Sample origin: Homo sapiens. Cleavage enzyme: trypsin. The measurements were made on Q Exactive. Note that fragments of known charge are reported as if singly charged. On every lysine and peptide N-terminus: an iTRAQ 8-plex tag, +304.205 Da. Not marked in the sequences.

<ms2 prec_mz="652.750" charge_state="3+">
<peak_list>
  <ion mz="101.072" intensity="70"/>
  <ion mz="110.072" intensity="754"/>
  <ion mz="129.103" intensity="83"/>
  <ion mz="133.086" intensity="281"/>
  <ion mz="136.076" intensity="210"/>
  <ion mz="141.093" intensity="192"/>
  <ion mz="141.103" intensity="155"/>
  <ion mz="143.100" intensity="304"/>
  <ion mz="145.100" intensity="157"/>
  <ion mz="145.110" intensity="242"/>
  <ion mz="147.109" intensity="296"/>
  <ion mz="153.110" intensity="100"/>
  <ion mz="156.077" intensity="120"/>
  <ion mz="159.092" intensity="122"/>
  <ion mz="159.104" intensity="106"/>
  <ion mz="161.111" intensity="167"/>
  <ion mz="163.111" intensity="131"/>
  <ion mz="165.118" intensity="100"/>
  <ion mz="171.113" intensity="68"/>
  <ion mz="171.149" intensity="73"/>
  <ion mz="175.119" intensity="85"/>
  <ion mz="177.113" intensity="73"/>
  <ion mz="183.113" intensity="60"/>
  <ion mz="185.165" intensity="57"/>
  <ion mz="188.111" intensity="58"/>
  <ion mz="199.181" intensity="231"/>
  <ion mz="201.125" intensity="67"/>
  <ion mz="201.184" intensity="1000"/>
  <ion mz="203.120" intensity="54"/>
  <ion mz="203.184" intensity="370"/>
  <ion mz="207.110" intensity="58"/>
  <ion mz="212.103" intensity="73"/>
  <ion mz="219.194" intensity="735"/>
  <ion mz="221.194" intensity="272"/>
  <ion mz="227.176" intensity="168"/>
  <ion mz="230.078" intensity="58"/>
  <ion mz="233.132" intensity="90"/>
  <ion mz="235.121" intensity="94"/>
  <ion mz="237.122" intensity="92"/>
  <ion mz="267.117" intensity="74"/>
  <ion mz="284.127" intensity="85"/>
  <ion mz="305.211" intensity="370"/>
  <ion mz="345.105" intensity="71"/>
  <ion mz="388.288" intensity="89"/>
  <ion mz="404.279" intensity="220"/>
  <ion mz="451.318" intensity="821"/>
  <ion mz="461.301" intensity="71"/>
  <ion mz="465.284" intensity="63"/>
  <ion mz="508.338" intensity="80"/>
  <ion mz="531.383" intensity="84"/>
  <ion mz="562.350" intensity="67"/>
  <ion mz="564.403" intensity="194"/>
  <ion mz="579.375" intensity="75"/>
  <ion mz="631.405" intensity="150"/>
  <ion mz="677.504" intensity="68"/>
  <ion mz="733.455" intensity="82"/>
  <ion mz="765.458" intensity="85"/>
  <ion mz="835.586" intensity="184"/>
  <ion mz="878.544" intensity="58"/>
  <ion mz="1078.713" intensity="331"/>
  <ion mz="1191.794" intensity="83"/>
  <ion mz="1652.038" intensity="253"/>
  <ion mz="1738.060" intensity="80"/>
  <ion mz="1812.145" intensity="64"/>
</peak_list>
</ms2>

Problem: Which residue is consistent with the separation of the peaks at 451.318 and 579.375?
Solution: Gap 128.057: glutamine (Q), residue mass 128.059.

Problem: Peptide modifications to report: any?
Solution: No reportable modification.

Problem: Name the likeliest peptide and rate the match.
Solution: LLKDLWQK, secure

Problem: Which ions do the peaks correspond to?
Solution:
* 451.318 = y1
* 305.211 = tag ion
* 1078.713 = b4
* 159.092 = Imm-W
* 765.458 = y3
* 531.383 = b2
* 1191.794 = b5
* 579.375 = y2
* 101.072 = Imm-Q
* 562.350 = y2-NH3
* 878.544 = y4

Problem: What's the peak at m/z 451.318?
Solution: The annotation at m/z 451.318 is y1, which stands for the last residue (K), charge 1+.

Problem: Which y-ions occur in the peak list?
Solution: y1, y2, y3 and y4.

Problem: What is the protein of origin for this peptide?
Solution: Fibrinogen beta chain (FGB, P02675), residues 150 to 157.